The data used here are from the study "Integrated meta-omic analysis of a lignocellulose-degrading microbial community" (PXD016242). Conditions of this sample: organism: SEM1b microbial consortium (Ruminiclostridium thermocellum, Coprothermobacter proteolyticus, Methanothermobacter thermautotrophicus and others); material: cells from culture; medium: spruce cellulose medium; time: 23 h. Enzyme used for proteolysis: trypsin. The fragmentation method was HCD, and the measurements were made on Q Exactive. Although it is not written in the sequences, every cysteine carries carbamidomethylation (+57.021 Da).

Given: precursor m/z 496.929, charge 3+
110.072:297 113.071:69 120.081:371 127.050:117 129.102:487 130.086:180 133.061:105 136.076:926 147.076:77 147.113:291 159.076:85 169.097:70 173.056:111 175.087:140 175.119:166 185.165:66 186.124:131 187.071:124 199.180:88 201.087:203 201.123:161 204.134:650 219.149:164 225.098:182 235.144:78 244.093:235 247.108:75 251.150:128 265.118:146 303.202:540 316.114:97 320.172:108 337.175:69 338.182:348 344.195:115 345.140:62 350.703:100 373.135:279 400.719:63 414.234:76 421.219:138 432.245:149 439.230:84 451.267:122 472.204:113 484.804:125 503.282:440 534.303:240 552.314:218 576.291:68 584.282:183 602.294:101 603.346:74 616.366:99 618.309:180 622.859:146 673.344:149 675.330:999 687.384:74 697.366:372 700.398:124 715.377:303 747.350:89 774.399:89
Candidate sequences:
- ISHLTYVGDAEVGK (confidence 0.99)
Modifications: none
Elemental formula: C66H105N17O22
Matched intensity: 73%
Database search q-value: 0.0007
Source protein: Bifunctional protein GlmU (glmU, A3DIP9)
Location: 361-374
Taxon: Acetivibrio thermocellus
Observed mass: 1487.765 Da
Residues whose order the peaks leave open: I1-S2
Fragment assignments:
110.072 297 immonium H
113.071 69 ?
120.081 371 ?
127.050 117 ?
129.102 487 y1-H2O
130.086 180 y1-NH3
133.061 105 ?
136.076 926 immonium Y
147.076 77 ?
147.113 291 y1
159.076 85 internal DA-CO
169.097 70 ?
173.056 111 internal GD
175.087 140 ?
175.119 166 ?
185.165 66 ?
186.124 131 y2-H2O
187.071 124 internal DA
199.180 88 ?
201.087 203 internal AE
201.123 161 b2
204.134 650 y2
219.149 164 ?
225.098 182 internal SH
235.144 78 ?
244.093 235 internal GDA
247.108 75 internal TY-H2O
251.150 128 internal HL
265.118 146 internal TY
303.202 540 y3
316.114 97 internal DAE
320.172 108 b3-H2O
337.175 69 ?
338.182 348 b3
344.195 115 ?
345.140 62 ?
350.703 100 ?
373.135 279 internal GDAE
400.719 63 ?
414.234 76 y4-H2O
421.219 138 ?
432.245 149 y4
439.230 84 internal SHLT
451.267 122 b4
472.204 113 ?
484.804 125 ?
503.282 440 y5
534.303 240 b5-H2O
552.314 218 b5
576.291 68 ?
584.282 183 ?
602.294 101 ?
603.346 74 ?
616.366 99 ?
618.309 180 y6
622.859 146 ?
673.344 149 ?
675.330 999 y7
687.384 74 a6
697.366 372 b6-H2O
700.398 124 ?
715.377 303 b6
747.350 89 ?
774.399 89 y8